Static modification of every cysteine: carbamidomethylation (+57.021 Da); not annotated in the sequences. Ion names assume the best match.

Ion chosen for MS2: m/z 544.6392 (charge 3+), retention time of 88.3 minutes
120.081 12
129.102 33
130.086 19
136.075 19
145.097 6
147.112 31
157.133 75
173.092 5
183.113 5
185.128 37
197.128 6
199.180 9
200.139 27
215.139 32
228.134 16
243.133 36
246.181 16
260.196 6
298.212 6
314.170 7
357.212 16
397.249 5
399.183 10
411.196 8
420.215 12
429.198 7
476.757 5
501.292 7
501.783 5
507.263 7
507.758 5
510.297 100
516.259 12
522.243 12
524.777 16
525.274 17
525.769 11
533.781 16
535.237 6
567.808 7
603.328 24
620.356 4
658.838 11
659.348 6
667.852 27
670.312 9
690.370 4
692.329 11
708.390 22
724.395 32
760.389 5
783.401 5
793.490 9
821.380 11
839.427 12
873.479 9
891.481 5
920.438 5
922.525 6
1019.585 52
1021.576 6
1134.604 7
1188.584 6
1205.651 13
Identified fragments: 129.10 [y1-H2O], 130.09 [y1-NH3], 136.08 [imm(Y)], 147.11 [y1], 157.13 [a2], 185.13 [b2], 197.13 [internal-LT-H2O], 215.14 [internal-LT], 243.13 [internal-LE], 260.20 [y2], 298.21 [b3], 314.17 [internal-LEA], 397.25 [y6^2+], 429.20 [internal-LEAD], 501.29 [y8-H2O^2+], 501.78 [y8-NH3^2+], 510.30 [y8^2+], 567.81 [y9^2+], 603.33 [y10^2+], 658.84 [y11-H2O^2+], 659.35 [internal-PEYRL], 667.85 [y11^2+], 724.40 [y12^2+], 793.49 [y6], 922.53 [y7], 1019.59 [y8], 1134.60 [y9], 1205.65 [y10]
Putative peptide: ALLEADPEYRLTLK
P(correct): 99%
Chemical formula: C74H122N18O23
Calculated monoisotopic mass: 1630.8930 Da
Precursor mass error: +1.7 ppm
Taxon: Bacillus atrophaeus
Neutral mass: 1630.896 Da
Order not shown by the fragments: A1-L2, Y9-T12

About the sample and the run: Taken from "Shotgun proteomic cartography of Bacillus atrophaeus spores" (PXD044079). Material from Bacillus atrophaeus ATCC 9372 was analysed. Sample conditions: strain: ATCC 9372; material: spores; extract: SDS-PAGE single band, trypsin digest. The protease here was trypsin. Source instrument: Q Exactive HF.